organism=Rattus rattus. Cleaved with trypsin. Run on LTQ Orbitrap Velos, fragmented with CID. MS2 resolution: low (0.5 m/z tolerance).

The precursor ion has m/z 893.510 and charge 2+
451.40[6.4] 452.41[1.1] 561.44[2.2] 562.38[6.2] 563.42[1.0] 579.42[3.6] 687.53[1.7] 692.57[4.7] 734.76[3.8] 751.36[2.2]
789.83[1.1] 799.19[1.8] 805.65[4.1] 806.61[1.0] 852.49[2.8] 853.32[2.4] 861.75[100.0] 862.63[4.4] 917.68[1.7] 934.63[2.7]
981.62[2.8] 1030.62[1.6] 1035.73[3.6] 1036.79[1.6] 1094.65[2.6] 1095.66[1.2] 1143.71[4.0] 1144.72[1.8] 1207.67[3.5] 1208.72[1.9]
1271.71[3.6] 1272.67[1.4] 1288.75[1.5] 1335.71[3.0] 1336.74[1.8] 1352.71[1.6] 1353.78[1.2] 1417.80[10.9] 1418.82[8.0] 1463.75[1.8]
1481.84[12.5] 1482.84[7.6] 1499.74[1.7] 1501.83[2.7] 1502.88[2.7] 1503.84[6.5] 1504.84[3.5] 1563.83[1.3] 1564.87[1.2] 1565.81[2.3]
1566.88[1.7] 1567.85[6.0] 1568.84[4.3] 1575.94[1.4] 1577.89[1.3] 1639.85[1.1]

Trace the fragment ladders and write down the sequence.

The uncharged mass of the precursor at m/z 893.510 (2+) is 1785.005 Da.

With water plus a proton (19.018) as the starting point, the y ladder from the C-terminus reads:
y1 451.40: +432.38 = K(+304.21)
y2 579.42: +128.02 = Q
y3 692.57: +113.15 = L/I
y4 805.65: +113.08 = L/I
y5 934.63: +128.98 = E
y6 1035.73: +101.10 = T
What is left from the last y ion to MH+: 750.28 = a gap (residues unknown)

Reading from the N-terminal end, the b series starts at a proton (1.007):
b? 751.36: +750.35 = a gap (residues unknown)
b? 852.49: +101.13 = T
b? 981.62: +129.13 = E
b? 1094.65: +113.03 = L/I
b? 1207.67: +113.02 = L/I
b? 1335.71: +128.04 = Q
From the last b ion to the whole peptide (MH+ - H2O): 432.29 = K(+304.21)

Result: (750.35 Da)TELLQK[+304.2054], incomplete where a mass is shown. L is written for L/I.

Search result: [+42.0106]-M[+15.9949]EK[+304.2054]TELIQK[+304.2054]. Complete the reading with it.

750.35 Da is [+42.0106]-M[+15.9949]EK[+304.2054], whose residues add up to 750.389.
Its calculated mass is 1785.017 Da, and the precursor gives 1785.005.

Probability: 99%
Annotated peaks: 451.40 = y1, 452.41 = y1 isotope, 561.44 = y2-H2O, 562.38 = y2-NH3, 563.42 = y2-NH3 isotope, 579.42 = y2, 692.57 = y3, 734.76 = y7++, 751.36 = b3, 805.65 = y4, 806.61 = y4 isotope, 852.49 = b4, 934.63 = y5, 981.62 = b5, 1035.73 = y6, 1036.79 = y6 isotope, 1094.65 = b6, 1095.66 = b6 isotope, 1207.67 = b7, 1208.72 = b7 isotope, 1335.71 = b8, 1336.74 = b8 isotope